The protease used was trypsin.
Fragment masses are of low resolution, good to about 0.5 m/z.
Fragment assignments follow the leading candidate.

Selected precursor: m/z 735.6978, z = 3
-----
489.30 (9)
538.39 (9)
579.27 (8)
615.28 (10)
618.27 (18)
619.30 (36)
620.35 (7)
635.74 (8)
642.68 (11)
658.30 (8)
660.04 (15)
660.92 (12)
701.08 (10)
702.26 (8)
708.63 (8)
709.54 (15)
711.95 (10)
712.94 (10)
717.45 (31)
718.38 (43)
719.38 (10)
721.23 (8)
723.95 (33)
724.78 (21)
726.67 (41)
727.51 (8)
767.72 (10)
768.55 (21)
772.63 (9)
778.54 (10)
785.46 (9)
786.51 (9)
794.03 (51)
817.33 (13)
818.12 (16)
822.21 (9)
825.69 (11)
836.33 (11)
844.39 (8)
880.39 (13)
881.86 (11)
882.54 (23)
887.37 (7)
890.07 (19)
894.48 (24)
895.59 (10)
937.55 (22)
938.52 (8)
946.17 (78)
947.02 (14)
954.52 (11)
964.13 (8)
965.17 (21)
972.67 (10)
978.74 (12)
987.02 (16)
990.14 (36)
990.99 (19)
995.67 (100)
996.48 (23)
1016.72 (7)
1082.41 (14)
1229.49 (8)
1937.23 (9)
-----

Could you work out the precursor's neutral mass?
Mass (neutral) 2204.072 Da, computed as (m/z − 1.00728) × 3.

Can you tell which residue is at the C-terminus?
That is arginine (R).

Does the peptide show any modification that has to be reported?
No, there is none to report.

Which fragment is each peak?
y5 619.30 | y6 718.38 | y9^2+ 538.39 | y12^2+ 717.45 | y13^2+ 767.72 | y14^2+ 817.33 | y15^2+ 881.86 | y16^2+ 946.17 | y17^2+ 995.67 | b7 772.63 | b14^2+ 794.03 | b17^2+ 972.67 | y12-H2O^2+ 708.63 | y5 M+1 620.35 | y6 M+1 719.38

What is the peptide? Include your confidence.
SQVQEVTNIMKDNVDEISR, confident